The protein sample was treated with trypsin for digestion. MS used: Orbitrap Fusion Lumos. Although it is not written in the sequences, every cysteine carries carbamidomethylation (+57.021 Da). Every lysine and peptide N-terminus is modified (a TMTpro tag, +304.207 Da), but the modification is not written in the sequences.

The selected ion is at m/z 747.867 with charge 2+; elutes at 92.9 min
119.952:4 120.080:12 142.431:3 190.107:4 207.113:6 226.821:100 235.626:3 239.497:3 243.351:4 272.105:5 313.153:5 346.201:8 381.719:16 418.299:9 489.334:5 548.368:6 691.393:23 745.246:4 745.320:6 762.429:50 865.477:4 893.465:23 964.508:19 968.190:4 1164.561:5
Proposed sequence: IASDAMAMSFF
Assignment confidence: high
Mods: only the fixed ones; Elemental formula: C61[13C]7H104N12[15N]2O19S2; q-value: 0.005; From protein: Probable UDP-glucose 4-epimerase (Bd1678, Q6MMF5); Position in protein: 152-162; Species: Bdellovibrio bacteriovorus; Measured neutral mass: 1493.719 Da
Marked peaks: 762.429 b5; 691.393 b4; 893.465 b6; 964.508 b7; 120.080 immonium F; 418.299 b1; 548.368 a3; 313.153 y2; 1164.561 b9-H2O; 489.334 b2; 865.477 a6